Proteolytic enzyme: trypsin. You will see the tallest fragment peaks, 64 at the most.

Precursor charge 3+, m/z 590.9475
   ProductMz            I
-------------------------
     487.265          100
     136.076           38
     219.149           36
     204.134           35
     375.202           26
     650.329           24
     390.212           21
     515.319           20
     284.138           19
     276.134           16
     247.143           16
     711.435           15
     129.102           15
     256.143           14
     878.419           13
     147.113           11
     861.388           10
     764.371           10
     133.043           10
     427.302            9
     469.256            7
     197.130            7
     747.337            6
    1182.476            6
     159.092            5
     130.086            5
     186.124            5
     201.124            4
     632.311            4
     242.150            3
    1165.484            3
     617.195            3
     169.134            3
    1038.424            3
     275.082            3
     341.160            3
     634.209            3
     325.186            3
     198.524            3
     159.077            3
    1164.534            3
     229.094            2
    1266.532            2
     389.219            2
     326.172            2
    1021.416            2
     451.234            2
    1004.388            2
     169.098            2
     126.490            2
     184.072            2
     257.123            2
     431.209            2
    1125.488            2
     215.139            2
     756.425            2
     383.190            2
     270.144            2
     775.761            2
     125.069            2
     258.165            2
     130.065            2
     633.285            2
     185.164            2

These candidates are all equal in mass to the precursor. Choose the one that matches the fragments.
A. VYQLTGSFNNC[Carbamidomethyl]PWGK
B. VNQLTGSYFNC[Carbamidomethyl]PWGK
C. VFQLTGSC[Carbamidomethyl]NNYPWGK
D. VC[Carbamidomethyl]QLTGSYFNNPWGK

Choice C, VFQLTGSC[Carbamidomethyl]NNYPWGK. Matched b and y ions stand at 4 for A, 4 for B, 9 for C and 4 for D.

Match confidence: confident
Annotated peaks: 147.113 (y1+) | 204.134 (y2+) | 390.212 (y3+) | 487.265 (y4+) | 650.329 (y5+) | 764.371 (y6+) | 878.419 (y7+) | 247.143 (b2+) | 375.202 (b3+) | 129.102 (y1-H2O+) | 130.086 (y1-NH3+) | 186.124 (y2-H2O+) | 469.256 (y4-H2O+) | 747.337 (y6-NH3+) | 861.388 (y7-NH3+) | 1021.416 (y8-NH3+) | 219.149 (a2+) | 159.077 (internal-TG) | 197.130 (internal-LT-H2O) | 215.139 (internal-LT) | 229.094 (internal-NN) | 242.150 (internal-QL) | 256.143 (internal-PW-CO) | 275.082 (internal-C[Carbamidomethyl]N) | 276.134 (internal-FQ) | 284.138 (internal-PW) | 341.160 (internal-PWG) | 389.219 (internal-FQL) | 133.043 (imm C(cam)) | 136.076 (imm Y) | 159.092 (imm W)